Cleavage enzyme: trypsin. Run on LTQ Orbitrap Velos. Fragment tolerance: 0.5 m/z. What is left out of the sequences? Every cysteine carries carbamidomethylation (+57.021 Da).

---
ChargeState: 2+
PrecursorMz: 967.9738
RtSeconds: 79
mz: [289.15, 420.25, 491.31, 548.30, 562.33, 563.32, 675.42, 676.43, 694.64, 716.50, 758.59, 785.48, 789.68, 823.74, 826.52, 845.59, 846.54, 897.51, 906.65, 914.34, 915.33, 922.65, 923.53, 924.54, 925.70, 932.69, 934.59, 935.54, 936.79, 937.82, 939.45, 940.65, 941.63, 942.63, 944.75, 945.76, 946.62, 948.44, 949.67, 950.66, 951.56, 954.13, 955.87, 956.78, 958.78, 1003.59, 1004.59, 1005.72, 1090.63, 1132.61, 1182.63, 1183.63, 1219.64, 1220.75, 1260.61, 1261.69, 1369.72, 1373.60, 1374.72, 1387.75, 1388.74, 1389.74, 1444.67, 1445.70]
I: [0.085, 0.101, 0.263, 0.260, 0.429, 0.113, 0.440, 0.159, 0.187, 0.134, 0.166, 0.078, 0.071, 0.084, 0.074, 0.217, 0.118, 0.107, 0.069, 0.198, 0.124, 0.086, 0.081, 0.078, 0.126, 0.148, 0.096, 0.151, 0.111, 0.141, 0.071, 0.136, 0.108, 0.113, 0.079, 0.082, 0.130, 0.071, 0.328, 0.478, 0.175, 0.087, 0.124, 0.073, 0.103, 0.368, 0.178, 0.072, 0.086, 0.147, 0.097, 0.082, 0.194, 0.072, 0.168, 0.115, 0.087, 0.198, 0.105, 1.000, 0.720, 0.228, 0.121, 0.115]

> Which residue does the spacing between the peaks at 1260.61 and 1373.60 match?
The observed gap, 112.99, agrees with the residue mass of leucine or isoleucine (L/I), 113.08.

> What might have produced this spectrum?
* [Acetyl]-VFMQPASEGTGIIAGGAMR - 90%

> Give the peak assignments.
{"289.15": "b2", "420.25": "b3", "491.31": "y5", "548.30": "b4", "562.33": "y6", "563.32": "y6 isotope", "675.42": "y7", "676.43": "y7 isotope", "694.64": "y15++", "716.50": "b6", "758.59": "y16++", "785.48": "b7-H2O", "845.59": "y9", "846.54": "y9 isotope", "897.51": "y18++", "946.62": "y10", "1003.59": "y11", "1004.59": "y11 isotope", "1090.63": "b10", "1132.61": "y12", "1219.64": "y13", "1220.75": "y13 isotope", "1260.61": "b12", "1261.69": "b12 isotope", "1369.72": "y15-H2O", "1373.60": "b13", "1374.72": "b13 isotope", "1387.75": "y15", "1388.74": "y15 isotope", "1444.67": "b14", "1445.70": "b14 isotope"}

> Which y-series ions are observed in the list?
y5, y6, y7, y9, y10, y11, y12, y13, y15, y16 and y18.